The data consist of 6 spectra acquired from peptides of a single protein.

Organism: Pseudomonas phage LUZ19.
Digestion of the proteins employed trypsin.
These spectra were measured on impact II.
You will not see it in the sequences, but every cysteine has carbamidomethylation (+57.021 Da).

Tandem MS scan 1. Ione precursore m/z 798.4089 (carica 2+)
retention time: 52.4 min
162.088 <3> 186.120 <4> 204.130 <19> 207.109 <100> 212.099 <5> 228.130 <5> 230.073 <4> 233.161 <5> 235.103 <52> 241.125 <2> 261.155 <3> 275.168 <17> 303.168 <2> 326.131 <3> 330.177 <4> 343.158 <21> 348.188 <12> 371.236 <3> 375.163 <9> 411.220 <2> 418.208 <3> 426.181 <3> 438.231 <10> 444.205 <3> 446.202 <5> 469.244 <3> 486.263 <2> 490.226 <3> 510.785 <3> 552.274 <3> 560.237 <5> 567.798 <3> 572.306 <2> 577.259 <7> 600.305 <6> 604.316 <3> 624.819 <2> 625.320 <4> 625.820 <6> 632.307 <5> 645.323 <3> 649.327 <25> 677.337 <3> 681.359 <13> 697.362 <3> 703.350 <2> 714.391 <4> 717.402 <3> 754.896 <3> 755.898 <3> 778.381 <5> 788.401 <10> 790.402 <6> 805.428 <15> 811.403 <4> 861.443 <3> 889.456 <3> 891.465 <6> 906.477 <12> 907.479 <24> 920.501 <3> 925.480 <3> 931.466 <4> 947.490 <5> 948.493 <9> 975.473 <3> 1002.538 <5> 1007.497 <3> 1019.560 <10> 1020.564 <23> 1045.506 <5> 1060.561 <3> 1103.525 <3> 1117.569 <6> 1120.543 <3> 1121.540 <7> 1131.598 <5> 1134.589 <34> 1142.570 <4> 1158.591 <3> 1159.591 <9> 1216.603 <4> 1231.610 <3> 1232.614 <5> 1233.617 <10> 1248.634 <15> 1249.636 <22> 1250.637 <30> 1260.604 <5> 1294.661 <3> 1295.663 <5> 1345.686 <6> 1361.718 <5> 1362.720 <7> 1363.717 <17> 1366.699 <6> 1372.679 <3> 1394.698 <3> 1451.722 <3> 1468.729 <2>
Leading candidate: SFLNDLTRPNYAGK
Confidence: very high
Alternatives: none
Peak identities: [(275.168, "y3"), (438.231, "y4"), (552.274, "y5"), (649.327, "y6"), (805.428, "y7"), (906.477, "y8"), (1019.560, "y9"), (1134.589, "y10"), (567.798, "y10++"), (1248.634, "y11"), (624.819, "y11++"), (1361.718, "y12"), (681.359, "y12++"), (754.896, "y13++"), (235.103, "b2"), (348.188, "b3"), (577.259, "b5"), (947.490, "b8"), (1158.591, "b10"), (632.307, "y6-NH3"), (788.401, "y7-NH3"), (889.456, "y8-NH3"), (1002.538, "y9-NH3"), (1117.569, "y10-NH3"), (1231.610, "y11-NH3"), (330.177, "b3-H2O"), (560.237, "b5-NH3"), (343.158, "LND internal"), (371.236, "LTR internal"), (375.163, "PNY internal"), (444.205, "NDLT internal"), (446.202, "PNYA internal"), (486.263, "DLTR internal"), (490.226, "FLND internal"), (1232.614, "y11-NH3 iso1"), (1249.636, "y11 iso1"), (1250.637, "y11 iso2"), (1362.720, "y12 iso1")]

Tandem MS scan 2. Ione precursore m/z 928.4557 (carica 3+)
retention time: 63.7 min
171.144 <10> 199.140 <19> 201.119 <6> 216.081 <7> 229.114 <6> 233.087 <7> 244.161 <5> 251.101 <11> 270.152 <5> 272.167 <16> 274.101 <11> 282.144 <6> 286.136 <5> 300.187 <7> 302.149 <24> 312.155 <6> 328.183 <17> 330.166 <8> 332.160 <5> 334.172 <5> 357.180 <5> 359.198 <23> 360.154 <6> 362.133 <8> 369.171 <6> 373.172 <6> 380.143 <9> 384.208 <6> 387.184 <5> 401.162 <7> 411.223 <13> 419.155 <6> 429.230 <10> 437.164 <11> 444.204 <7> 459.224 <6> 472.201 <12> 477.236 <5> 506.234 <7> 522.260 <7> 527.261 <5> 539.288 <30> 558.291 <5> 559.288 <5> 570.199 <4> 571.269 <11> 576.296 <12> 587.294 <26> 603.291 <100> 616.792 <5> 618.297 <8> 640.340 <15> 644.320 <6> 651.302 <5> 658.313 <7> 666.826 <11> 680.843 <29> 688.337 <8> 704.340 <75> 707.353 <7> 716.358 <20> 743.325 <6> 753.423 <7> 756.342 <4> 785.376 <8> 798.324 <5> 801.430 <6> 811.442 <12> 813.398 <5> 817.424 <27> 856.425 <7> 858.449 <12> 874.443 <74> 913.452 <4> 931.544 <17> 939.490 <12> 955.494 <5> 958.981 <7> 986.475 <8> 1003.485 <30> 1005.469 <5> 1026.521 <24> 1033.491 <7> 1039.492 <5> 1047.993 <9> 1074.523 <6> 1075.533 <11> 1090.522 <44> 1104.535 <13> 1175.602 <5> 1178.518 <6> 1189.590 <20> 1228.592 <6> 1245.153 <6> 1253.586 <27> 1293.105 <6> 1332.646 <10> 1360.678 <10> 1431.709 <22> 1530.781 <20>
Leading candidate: VVETFIDRDLGDAVYSEGLTPM[+15.9949]SPR
Confidence: very high
Alternatives: none
Peak identities: [(272.167, "y2"), (359.198, "y3"), (506.234, "y4"), (603.291, "y5"), (302.149, "y5++"), (704.340, "y6"), (817.424, "y7"), (874.443, "y8"), (1003.485, "y9"), (1090.522, "y10"), (1253.586, "y11"), (1047.993, "y19++"), (1104.535, "y20++"), (1228.592, "y22++"), (1293.105, "y23++"), (328.183, "b3"), (429.230, "b4"), (576.296, "b5"), (1075.533, "b9"), (1360.678, "b12"), (680.843, "b12++"), (1431.709, "b13"), (716.358, "b13++"), (1530.781, "b14"), (539.288, "y5-CH4SO"), (270.152, "y5-CH4SO++"), (640.340, "y6-CH4SO"), (753.423, "y7-CH4SO"), (856.425, "y8-H2O"), (939.490, "y9-CH4SO"), (986.475, "y9-NH3"), (1026.521, "y10-CH4SO"), (1189.590, "y11-CH4SO"), (618.297, "y11-H2O++"), (1039.492, "y19-NH3++"), (411.223, "b4-H2O"), (558.291, "b5-H2O"), (707.353, "b13-H2O++"), (300.187, "a3"), (251.101, "YS internal"), (274.101, "SEG internal"), (312.155, "VET-H2O internal"), (330.166, "VET internal"), (362.133, "YSE-H2O internal"), (380.143, "YSE internal"), (387.184, "SEGL internal"), (437.164, "YSEG internal"), (459.224, "LTPM[+15.9949] internal"), (477.236, "VETF internal")]

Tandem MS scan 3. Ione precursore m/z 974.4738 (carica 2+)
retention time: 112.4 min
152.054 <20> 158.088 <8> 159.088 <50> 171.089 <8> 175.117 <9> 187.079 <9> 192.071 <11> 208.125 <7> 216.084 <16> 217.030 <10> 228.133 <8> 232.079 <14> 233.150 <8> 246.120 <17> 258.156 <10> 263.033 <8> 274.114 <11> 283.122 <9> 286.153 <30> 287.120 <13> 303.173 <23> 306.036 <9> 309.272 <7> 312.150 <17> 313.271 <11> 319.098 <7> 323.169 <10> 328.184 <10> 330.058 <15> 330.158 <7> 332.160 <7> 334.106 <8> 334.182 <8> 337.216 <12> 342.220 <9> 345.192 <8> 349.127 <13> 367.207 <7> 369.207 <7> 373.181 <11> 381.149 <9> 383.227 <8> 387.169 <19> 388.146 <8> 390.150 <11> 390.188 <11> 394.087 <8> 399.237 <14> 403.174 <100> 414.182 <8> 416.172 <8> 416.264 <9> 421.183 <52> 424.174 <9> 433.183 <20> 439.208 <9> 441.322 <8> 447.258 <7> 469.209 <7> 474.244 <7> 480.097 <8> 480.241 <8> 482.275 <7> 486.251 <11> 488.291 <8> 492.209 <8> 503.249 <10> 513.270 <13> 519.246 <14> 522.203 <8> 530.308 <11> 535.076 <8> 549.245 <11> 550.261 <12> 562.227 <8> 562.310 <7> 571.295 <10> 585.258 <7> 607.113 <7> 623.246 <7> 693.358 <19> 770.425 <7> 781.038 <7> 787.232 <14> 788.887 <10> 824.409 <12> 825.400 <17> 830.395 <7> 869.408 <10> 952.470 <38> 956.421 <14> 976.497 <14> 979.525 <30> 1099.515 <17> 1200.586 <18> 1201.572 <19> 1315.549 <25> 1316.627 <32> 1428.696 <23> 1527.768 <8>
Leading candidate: FSWVLDTFQMYNIGAR
Confidence: very high
Alternatives: none
Peak identities: [(175.117, "y1"), (303.173, "y3"), (416.264, "y4"), (530.308, "y5"), (693.358, "y6"), (824.409, "y7"), (952.470, "y8"), (1099.515, "y9"), (550.261, "y9++"), (1200.586, "y10"), (1428.696, "y12"), (1527.768, "y13"), (421.183, "b3"), (286.153, "y3-NH3"), (399.237, "y4-NH3"), (513.270, "y5-NH3"), (403.174, "b3-H2O"), (328.184, "VLD internal"), (492.209, "DTFQ internal")]

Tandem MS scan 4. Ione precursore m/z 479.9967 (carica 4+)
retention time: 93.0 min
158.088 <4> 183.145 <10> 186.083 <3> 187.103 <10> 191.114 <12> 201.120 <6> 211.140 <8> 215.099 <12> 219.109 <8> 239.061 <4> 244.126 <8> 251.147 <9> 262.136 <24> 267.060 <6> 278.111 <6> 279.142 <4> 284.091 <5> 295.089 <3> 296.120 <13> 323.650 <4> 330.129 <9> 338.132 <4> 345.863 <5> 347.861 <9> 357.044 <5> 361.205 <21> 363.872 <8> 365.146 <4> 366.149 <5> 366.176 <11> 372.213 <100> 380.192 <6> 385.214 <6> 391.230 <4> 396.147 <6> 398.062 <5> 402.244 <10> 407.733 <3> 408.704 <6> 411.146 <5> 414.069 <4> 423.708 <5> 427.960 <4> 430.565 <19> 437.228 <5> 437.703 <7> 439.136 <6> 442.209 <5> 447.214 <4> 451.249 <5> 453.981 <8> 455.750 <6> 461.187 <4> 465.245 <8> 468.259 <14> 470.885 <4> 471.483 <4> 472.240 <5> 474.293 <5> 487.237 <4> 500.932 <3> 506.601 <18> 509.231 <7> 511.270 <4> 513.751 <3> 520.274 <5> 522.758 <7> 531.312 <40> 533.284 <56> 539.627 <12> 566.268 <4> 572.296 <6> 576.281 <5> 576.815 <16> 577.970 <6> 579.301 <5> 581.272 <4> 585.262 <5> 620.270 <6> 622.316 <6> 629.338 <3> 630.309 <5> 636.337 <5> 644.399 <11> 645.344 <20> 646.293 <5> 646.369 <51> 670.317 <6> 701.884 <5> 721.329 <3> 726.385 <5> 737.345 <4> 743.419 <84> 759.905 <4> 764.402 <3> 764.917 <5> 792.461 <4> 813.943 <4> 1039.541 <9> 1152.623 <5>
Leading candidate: NADVDIHLEEHLGIVDK
Confidence: very high
Alternatives: none
Peak identities: [(262.136, "y2"), (361.205, "y3"), (474.293, "y4"), (531.312, "y5"), (644.399, "y6"), (391.230, "y7++"), (455.750, "y8++"), (1039.541, "y9"), (520.274, "y9++"), (1152.623, "y10"), (576.815, "y10++"), (645.344, "y11++"), (430.565, "y11+++"), (701.884, "y12++"), (468.259, "y12+++"), (506.601, "y13+++"), (539.627, "y14+++"), (577.970, "y15+++"), (244.126, "y2-H2O"), (511.270, "y9-H2O++"), (636.337, "y11-H2O++"), (284.091, "b3-NH3"), (330.129, "DVD internal"), (366.176, "DIH internal"), (380.192, "HLE internal"), (465.245, "VDIH internal"), (509.231, "HLEE internal")]

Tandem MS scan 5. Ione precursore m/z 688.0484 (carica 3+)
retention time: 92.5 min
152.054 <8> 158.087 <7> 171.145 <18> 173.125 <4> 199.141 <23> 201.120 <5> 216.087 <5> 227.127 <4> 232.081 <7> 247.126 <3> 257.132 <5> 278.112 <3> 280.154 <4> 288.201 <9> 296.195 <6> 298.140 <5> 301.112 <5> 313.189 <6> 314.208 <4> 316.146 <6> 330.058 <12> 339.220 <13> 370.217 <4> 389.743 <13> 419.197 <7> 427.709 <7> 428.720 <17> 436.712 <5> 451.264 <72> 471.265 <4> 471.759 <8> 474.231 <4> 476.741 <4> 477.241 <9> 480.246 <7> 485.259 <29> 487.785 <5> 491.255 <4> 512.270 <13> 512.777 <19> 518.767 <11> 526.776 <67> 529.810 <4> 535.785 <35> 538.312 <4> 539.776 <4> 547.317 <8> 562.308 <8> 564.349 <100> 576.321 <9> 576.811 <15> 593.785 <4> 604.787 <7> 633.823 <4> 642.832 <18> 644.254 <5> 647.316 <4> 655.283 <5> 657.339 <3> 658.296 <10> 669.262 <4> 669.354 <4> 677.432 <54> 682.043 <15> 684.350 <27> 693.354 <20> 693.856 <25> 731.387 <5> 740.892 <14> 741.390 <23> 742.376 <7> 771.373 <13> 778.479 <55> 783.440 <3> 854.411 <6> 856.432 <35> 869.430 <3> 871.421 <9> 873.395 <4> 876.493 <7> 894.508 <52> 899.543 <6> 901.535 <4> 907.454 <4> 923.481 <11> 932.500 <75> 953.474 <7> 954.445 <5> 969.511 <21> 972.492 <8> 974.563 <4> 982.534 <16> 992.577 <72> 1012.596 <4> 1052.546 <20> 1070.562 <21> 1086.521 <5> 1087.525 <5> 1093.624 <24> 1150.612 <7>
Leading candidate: VVNDKWNLTVDTLLYLR
Confidence: very high
Alternatives: none
Peak identities: [(288.201, "y2"), (451.264, "y3"), (564.349, "y4"), (677.432, "y5"), (339.220, "y5++"), (778.479, "y6"), (389.743, "y6++"), (992.577, "y8"), (1093.624, "y9"), (547.317, "y9++"), (932.500, "y15++"), (199.141, "b2"), (313.189, "b3"), (856.432, "b7"), (428.720, "b7++"), (969.511, "b8"), (485.259, "b8++"), (1070.562, "b9"), (535.785, "b9++"), (642.832, "b11++"), (693.354, "b12++"), (974.563, "y8-H2O"), (487.785, "y8-H2O++"), (538.312, "y9-H2O++"), (476.741, "b8-NH3++"), (1052.546, "b9-H2O"), (526.776, "b9-H2O++"), (576.811, "b10-NH3++"), (633.823, "b11-H2O++"), (684.350, "b12-H2O++"), (740.892, "b13-H2O++"), (741.390, "b13-NH3++"), (682.043, "prec-H2O+++"), (296.195, "LTV-H2O internal"), (314.208, "LTV internal"), (693.856, "b12++ iso1")]

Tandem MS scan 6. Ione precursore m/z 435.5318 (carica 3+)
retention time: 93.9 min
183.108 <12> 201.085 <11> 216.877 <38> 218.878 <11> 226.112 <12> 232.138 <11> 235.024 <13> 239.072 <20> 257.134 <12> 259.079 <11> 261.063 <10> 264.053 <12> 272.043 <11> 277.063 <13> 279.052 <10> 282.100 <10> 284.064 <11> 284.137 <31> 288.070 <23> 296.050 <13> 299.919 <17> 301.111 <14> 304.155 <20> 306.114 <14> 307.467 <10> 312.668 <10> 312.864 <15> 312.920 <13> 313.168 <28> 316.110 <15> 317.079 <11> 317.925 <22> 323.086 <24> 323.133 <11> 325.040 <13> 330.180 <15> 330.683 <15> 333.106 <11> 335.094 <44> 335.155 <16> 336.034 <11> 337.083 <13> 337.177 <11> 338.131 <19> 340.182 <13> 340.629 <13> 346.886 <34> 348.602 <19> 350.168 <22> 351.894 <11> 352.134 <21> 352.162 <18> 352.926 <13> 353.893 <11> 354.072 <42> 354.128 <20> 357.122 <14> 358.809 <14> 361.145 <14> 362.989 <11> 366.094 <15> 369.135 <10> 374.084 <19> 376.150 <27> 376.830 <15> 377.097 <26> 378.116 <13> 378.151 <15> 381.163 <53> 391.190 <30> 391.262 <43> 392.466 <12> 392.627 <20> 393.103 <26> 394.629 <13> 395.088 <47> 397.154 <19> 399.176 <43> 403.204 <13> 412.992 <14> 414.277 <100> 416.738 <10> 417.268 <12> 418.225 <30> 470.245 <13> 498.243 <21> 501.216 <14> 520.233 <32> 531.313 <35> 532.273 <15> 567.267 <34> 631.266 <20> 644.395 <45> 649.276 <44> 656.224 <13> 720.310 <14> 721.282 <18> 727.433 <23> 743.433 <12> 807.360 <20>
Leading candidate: HFNVSAEESER
Confidence: very high
Alternatives: none
Peak identities: [(304.155, "y2"), (391.190, "y3"), (520.233, "y4"), (649.276, "y5"), (720.310, "y6"), (399.176, "b3"), (498.243, "b4"), (501.216, "b9++"), (631.266, "y5-H2O"), (381.163, "b3-H2O"), (567.267, "b5-H2O"), (284.137, "b5-H2O++"), (257.134, "a2"), (470.245, "a4")]

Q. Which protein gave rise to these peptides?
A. Major capsid protein (gp32, A9J7B7).

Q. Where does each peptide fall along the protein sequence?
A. SFLNDLTRPNYAGK (2-15), NADVDIHLEEHLGIVDK (16-32), VVNDKWNLTVDTLLYLR (79-95), VVETFIDRDLGDAVYSEGLTPMSPR (179-203), HFNVSAEESER (260-270), FSWVLDTFQMYNIGAR (300-315).

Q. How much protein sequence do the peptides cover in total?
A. Coverage = 100/335 residues = 30%.